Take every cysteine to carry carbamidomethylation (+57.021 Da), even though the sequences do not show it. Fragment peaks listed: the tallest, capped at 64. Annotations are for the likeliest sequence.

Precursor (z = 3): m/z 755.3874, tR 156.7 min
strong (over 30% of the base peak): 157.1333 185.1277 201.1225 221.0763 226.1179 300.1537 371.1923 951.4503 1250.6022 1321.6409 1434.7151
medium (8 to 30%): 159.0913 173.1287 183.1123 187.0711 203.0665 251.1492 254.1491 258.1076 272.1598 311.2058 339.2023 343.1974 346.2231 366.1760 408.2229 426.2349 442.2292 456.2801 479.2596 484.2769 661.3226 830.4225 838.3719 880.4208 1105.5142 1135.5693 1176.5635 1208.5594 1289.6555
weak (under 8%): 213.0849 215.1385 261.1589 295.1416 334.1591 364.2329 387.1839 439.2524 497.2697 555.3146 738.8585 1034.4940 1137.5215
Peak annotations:
157.1333 a2
173.1287 internal LS-CO
183.1123 internal LS-H2O
185.1277 b2
187.0711 internal AD
201.1225 internal LS
203.0665 y2-H2O
221.0763 y2
226.1179 internal PGA
251.1492 internal HL
258.1076 internal ADA
272.1598 a3
300.1537 b3
334.1591 y3
339.2023 internal LPGA
343.1974 a4
366.1760 internal HLD
371.1923 b4
387.1839 y4-H2O
426.2349 internal PGALS
456.2801 a5
484.2769 b5
497.2697 internal PGALSA
555.3146 b6
661.3226 b14(2+)
830.4225 y9
1321.6409 b14
1434.7151 b15
Best candidate: IADALASAAGHLDDLPGALSALSD [probable, 90%]
Mods: none | Calculated mass: 2263.1332 Da | Precursor error: +3.2 ppm

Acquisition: The proteins were cleaved with trypsin. The mass spectrometer was Q Exactive Plus.